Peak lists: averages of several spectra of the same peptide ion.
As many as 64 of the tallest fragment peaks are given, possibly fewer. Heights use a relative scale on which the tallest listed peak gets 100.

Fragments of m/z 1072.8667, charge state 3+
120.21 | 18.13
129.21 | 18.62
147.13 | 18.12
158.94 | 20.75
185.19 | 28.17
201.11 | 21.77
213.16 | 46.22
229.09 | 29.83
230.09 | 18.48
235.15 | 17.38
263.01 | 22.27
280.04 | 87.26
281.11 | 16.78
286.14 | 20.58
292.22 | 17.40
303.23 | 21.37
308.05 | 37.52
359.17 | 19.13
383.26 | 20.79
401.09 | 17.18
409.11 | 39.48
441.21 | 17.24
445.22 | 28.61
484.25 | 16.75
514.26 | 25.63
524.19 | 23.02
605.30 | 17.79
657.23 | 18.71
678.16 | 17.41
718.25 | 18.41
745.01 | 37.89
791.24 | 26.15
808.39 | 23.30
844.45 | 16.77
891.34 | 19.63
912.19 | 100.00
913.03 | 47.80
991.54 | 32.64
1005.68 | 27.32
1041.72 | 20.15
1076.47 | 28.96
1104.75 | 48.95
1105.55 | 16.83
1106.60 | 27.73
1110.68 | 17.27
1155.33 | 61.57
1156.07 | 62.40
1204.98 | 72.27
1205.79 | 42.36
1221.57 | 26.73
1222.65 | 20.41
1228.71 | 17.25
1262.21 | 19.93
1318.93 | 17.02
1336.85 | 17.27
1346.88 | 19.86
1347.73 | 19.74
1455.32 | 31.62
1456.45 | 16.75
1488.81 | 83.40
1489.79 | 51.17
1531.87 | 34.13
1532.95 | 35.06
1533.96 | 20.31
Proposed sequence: C(cam)FTDGNLVTGAAWPGHPEFVSQ(deam)LMALLGVK [high, 95%]; or C(cam)FTDGN(deam)LVTGAAWPGHPEFVSQLMALLGVK [very low, 5%]
Positional isomers that this scan does not fully resolve.
Mods: carbamidomethylation on C1 and deamidation on Q22
Formula: C146H222N36O42S2
Stretches of unproven order: C1-F2, N6-L7, P14-H16, E18-Q22, L23-L27, G28-V29
Ions assigned for the first candidate: [(120.21, "F immonium"), (129.21, "y1-H2O"), (147.13, "y1"), (158.94, "W immonium"), (229.09, "y2-NH3"), (280.04, "a2"), (286.14, "y3-NH3"), (303.23, "y3"), (308.05, "b2"), (409.11, "b3"), (524.19, "b4"), (678.16, "b6-NH3"), (718.25, "y20^3 or y13^2"), (791.24, "b7-NH3"), (808.39, "b7"), (844.45, "y8"), (891.34, "b17^2"), (912.19, "y17^2"), (1005.68, "y18^2"), (1076.47, "y20^2"), (1104.75, "y21^2"), (1156.07, "y22^2"), (1204.98, "y23^2"), (1318.93, "y25^2"), (1455.32, "y28^2"), (1532.95, "y14"), (1533.96, "y14 isotope")]

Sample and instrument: Source organism: Zea mays. Fragmentation mode: HCD. The fragment scans are low resolution (about ±0.5 m/z).